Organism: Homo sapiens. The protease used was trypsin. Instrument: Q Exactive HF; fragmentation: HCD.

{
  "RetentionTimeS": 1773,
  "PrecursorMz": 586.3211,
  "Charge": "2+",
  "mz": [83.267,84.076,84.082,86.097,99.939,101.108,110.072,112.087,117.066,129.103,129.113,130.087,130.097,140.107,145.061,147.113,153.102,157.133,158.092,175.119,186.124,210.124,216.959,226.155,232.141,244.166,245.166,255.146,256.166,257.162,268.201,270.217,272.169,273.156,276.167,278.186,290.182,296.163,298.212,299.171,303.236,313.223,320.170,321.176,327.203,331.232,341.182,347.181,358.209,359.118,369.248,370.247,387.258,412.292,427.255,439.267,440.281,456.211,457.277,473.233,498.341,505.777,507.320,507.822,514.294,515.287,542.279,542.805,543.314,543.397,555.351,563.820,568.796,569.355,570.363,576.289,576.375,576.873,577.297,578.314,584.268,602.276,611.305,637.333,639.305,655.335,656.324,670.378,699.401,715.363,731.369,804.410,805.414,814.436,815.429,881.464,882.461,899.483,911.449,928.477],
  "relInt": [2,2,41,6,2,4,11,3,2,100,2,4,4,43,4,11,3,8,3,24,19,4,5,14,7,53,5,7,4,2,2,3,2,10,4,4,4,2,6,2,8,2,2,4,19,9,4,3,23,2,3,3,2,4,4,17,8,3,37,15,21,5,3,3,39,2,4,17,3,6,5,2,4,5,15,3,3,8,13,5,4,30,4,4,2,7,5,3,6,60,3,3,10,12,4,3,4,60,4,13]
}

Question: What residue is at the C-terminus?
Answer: Lysine, i.e. K.

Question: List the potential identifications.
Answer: SGKK[+56.0262]LEDNPK
Confidence in the match: 90%

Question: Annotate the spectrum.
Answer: immonium K-NH3 (84.082), immonium L/I (86.097), immonium K (101.108), a2 (117.066), y1-H2O (129.103), y1-NH3 (130.087), b2 (145.061), y1 (147.113), internal GK (186.124), y2-H2O (226.155), y2 (244.166), b3-H2O (255.146), internal K[+56.0262]L-CO (270.217), b3 (273.156), internal K[+56.0262]L (298.212), internal KK[+56.0262] (313.223), y3-NH3 (341.182), y3 (358.209), internal EDN (359.118), internal GKK[+56.0262] (370.247), internal K[+56.0262]LE (427.255), b4-H2O (439.267), y4-NH3 (456.211), b4 (457.277), y4 (473.233), y8-NH3++ (505.777), y8++ (514.294), internal K[+56.0262]LED (542.279), y9++ (542.805), internal KK[+56.0262]LE (555.351), b5 (570.363), y5-H2O (584.268), y5 (602.276), b6 (699.401), y6 (715.363), b7 (814.436), y7-NH3 (882.461), y7 (899.483), b8-NH3 (911.449), b8 (928.477)

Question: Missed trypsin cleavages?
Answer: The number of missed sites is 1: after K3.